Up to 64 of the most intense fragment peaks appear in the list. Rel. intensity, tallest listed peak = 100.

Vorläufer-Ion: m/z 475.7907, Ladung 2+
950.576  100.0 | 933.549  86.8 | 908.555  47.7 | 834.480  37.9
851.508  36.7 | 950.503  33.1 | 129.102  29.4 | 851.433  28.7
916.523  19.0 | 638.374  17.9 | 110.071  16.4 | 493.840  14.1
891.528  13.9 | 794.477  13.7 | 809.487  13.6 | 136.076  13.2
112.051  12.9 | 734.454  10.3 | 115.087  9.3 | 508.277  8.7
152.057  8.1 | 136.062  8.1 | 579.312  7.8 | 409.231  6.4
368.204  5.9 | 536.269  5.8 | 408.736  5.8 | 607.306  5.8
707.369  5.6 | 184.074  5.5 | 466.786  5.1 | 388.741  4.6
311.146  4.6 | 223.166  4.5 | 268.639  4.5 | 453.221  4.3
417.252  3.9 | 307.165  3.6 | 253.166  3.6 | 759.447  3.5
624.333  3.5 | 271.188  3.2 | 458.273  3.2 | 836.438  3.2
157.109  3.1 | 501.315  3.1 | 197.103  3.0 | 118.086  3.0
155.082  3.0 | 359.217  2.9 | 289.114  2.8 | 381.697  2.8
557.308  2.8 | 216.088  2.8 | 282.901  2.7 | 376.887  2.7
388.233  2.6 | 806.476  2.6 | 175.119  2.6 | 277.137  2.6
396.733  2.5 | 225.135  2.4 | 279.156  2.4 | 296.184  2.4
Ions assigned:
y1: 118.086
y4: 388.233
y5: 501.315
y6: 638.374
y7: 794.477
b6++: 388.741
b7++: 417.252
b2-NH3: 296.184
b6-NH3: 759.447
b7-NH3++: 408.736
prec-H2O++: 466.786
prec: 950.576
imm. H: 110.071
Interpretation: RRHIGRGV (fairly high)
Modifications: none
Error: -1.4 ppm
Intensity explained: 25%
Backbone bonds with an ion: 6 of 7
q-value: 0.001

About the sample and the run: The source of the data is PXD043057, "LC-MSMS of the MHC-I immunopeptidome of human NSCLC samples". The sample under study is from Homo sapiens. Conditions of this sample: material: lung tumor tissue; clinical group: non-small cell lung carcinoma; extract: MHC class I immunoprecipitation (W6/32), eluted peptides. Digestion: none; peptides measured without protease treatment. Recorded on orbitrap.